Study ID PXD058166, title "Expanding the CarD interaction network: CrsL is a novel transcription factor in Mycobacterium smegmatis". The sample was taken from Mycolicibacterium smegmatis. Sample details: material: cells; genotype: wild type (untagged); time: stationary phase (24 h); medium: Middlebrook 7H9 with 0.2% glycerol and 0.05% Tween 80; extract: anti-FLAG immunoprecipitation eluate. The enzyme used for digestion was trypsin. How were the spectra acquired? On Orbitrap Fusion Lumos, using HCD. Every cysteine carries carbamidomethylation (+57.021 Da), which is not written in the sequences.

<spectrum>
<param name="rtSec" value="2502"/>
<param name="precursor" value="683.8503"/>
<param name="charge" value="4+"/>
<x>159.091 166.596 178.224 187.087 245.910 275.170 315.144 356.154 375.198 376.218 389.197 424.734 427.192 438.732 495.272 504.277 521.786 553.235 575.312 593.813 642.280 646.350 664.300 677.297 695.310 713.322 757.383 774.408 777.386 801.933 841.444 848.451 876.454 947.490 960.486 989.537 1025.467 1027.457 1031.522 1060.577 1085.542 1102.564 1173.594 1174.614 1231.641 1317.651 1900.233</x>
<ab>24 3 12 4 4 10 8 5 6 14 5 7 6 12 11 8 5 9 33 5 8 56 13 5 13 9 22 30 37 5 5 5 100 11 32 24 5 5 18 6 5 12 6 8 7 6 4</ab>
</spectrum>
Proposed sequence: TQRYDLVIAGGGPSGSAAAWQAAQTGAK
Confidence: 0.99
Mods: none; Formula: C118H186N36O39; Precursor error: +1.6 ppm; Matched intensity: 79%; Backbone bonds with an ion: 18 of 27; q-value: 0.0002; Stretches of unproven order: T1-D5, P13-S14, G15-S16, G26-K28
Marked peaks: 159.091 [imm(W)], 275.170 [y3], 315.144 [internal WQ], 376.218 [y4], 389.197 [b6++], 438.732 [b7++], 495.272 [b8++], 504.277 [y5], 521.786 [b9-H2O++], 575.312 [y6], 646.350 [y7], 664.300 [b5], 757.383 [y8-NH3], 774.408 [y8], 777.386 [b6], 876.454 [b7], 960.486 [y9], 989.537 [b8], 1031.522 [y10], 1060.577 [b9], 1085.542 [y11-NH3], 1102.564 [y11], 1173.594 [y12], 1174.614 [b11], 1231.641 [b12], 1317.651 [y14]